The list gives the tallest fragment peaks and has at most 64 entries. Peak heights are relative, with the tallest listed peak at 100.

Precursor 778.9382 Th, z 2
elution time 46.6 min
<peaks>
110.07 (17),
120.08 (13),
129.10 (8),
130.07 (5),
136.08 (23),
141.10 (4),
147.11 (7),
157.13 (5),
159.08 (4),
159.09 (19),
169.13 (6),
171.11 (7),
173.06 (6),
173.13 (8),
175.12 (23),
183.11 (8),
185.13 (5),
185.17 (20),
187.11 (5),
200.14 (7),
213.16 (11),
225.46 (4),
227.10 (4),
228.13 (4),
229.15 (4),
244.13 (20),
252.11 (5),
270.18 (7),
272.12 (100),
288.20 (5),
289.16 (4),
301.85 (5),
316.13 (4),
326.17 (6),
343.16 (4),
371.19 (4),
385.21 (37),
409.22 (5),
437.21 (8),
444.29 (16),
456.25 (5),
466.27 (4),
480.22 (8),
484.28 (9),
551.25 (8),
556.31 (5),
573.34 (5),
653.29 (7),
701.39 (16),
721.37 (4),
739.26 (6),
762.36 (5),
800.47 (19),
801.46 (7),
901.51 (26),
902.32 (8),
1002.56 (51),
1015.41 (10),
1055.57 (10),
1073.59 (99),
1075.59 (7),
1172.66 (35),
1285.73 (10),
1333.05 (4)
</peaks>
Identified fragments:
  175.12 y1
  288.20 y2
  444.29 y4
  573.34 y5
  701.39 y6
  800.47 y7
  901.51 y8
  1002.56 y9
  1073.59 y10
  1172.66 y11
  1285.73 y12
  173.06 b2
  272.12 b3
  385.21 b4
  484.28 b5
  556.31 y5-NH3
  1055.57 y10-H2O
  466.27 b5-H2O
  244.13 a3
  171.11 internal VA
  185.17 internal VL-CO
  200.14 internal VQ-CO
  213.16 internal VL
  228.13 internal VQ
  270.18 internal GVL
Leading candidate: DGVLVATTVQEGVIR - very strong, 99%
Elemental formula: C67H117N19O23 | Precursor error: +3.1 ppm | Bonds covered: 12 of 14 | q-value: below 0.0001 | Precursor neutral mass: 1555.862 Da

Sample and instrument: Peptides were generated by digestion with trypsin. Peptides were fragmented with HCD and the spectra were recorded on Q Exactive.